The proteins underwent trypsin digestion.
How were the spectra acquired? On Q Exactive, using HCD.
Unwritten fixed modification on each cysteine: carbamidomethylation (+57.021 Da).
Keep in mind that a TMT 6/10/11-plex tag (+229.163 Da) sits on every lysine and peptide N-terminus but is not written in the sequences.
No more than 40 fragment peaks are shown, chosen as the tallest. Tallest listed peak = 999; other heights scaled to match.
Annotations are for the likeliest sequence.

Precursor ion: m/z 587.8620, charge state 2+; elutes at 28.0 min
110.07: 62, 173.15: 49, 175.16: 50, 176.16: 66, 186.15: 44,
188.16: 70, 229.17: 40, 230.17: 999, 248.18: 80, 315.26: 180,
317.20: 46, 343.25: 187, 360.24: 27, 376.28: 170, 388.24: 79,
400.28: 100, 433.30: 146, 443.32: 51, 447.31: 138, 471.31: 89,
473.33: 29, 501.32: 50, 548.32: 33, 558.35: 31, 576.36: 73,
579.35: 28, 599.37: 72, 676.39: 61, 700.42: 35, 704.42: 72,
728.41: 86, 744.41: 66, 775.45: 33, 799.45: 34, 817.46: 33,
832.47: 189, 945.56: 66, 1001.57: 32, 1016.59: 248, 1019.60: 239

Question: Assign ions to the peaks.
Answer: 376.28 (y1) | 447.31 (y2) | 576.36 (y3) | 704.42 (y4) | 775.45 (y5) | 832.47 (y6) | 343.25 (b1) | 400.28 (b2) | 471.31 (b3) | 599.37 (b4) | 728.41 (b5) | 799.45 (b6) | 558.35 (y3-18) | 315.26 (a1) | 443.32 (a3) | 700.42 (a5) | 579.35 (precursor-17(2+)) | 230.17 (whole tag)

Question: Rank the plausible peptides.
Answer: {"IGAQEAK": "99%"}
Likely co-fragmented peptide: SAIGADGK, charge 2, m/z 588.85; its peaks: 388.24 (b2) | 433.30 (y2) | 501.32 (b3) | 548.32 (y3) | 676.39 (y5) | 744.41 (b6)